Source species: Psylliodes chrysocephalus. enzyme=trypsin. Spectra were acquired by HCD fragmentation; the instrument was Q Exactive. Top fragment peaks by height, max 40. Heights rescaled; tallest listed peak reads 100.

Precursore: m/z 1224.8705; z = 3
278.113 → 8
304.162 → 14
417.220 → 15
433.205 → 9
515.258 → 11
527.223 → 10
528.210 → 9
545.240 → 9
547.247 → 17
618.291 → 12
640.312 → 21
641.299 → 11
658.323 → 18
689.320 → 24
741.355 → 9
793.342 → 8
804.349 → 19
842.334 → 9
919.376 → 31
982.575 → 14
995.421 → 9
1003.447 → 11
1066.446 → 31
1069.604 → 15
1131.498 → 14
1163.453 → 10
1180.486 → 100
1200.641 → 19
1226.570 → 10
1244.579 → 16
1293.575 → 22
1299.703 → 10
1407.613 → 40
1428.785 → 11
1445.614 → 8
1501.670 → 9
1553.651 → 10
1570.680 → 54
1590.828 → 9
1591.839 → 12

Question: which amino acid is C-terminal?
R, arginine.

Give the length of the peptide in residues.
Residues: 31.

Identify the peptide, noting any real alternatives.
EMGLNITDEQIQEMENNIYNINFDDAANEER, 99%

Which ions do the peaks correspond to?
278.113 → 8 int YN
304.162 → 14 y2
417.220 → 15 n/a
433.205 → 9 y3
515.258 → 11 n/a
527.223 → 10 n/a
528.210 → 9 b5-NH3
545.240 → 9 b5
547.247 → 17 y4
618.291 → 12 y5
640.312 → 21 b6-H2O
641.299 → 11 b6-NH3
658.323 → 18 b6
689.320 → 24 y6
741.355 → 9 b7-H2O
793.342 → 8 n/a
804.349 → 19 y7
842.334 → 9 n/a
919.376 → 31 y8
982.575 → 14 n/a
995.421 → 9 n/a
1003.447 → 11 b9
1066.446 → 31 y9
1069.604 → 15 n/a
1131.498 → 14 b10
1163.453 → 10 y10-NH3
1180.486 → 100 y10
1200.641 → 19 n/a
1226.570 → 10 b11-H2O
1244.579 → 16 b11
1293.575 → 22 y11
1299.703 → 10 n/a
1407.613 → 40 y12
1428.785 → 11 n/a
1445.614 → 8 n/a
1501.670 → 9 n/a
1553.651 → 10 y13-NH3
1570.680 → 54 y13
1590.828 → 9 n/a
1591.839 → 12 n/a

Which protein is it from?
Adenylosuccinate lyase (PSYICH_LOCUS4437, A0A9P0CN10), residues 53 to 83.